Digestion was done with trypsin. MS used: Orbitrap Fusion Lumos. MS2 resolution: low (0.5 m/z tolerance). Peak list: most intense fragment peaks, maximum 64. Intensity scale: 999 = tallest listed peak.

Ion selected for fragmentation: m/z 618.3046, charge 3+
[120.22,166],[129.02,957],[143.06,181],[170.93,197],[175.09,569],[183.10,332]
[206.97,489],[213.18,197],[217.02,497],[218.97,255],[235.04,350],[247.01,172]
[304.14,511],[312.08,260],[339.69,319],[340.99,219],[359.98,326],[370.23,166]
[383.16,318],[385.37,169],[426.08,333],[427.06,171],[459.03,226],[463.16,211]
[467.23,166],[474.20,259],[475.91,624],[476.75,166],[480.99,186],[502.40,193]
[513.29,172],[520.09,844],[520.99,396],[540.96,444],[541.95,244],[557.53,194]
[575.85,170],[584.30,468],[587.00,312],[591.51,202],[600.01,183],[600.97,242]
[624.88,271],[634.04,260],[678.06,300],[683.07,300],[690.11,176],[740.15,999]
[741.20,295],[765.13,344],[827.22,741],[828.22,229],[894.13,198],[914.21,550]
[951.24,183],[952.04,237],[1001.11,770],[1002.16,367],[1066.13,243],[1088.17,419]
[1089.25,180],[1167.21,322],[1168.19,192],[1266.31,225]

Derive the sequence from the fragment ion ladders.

Neutral precursor mass: 1851.892 Da, from m/z 618.3046 at charge 3+.

The y series goes from the C-terminus, and its starting value is water plus a proton (19.018):
y1 175.09: +156.07 = R
y2 312.08: +136.99 = H
y3 426.08: +114.00 = N
y4 540.96: +114.88 = D
y5 678.06: +137.10 = H
y6 765.13: +87.07 = S
y7 894.13: +129.00 = E
y8 951.24: +57.11 = G
y9 1066.13: +114.89 = D
y10 1167.21: +101.08 = T
y11 1266.31: +99.10 = V
Remaining mass between the last y ion and MH+: 586.59 = a gap, not read here

b series from the N-terminal end, starting value H+ (1.007):
b(n) 474.20: +473.19 = a gap, not read here
b(n) 587.00: +112.80 = L/I
b(n) 1088.17: +501.17 = a gap, not read here

Sequence with mass gaps: <473.19>LVTDGESHDNHR. I and L are not distinguished.

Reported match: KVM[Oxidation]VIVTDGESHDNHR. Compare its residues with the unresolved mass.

- KVM[Oxidation]V: calculated 473.267, observed 473.19
Whole peptide: calculated 1851.890 Da, measured 1851.892.

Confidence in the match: almost certain, 99%
Explained peaks:
175.09  y1
312.08  y2
426.08  y3
540.96  y4
678.06  y5
339.69  y5++
765.13  y6
383.16  y6++
894.13  y7
951.24  y8
475.91  y8++
1066.13  y9
1167.21  y10
584.30  y10++
1266.31  y11
634.04  y11++
690.11  y12++
740.15  y13++
474.20  b4
587.00  b5
1088.17  b10
1089.25  b10 13C
1168.19  y10 13C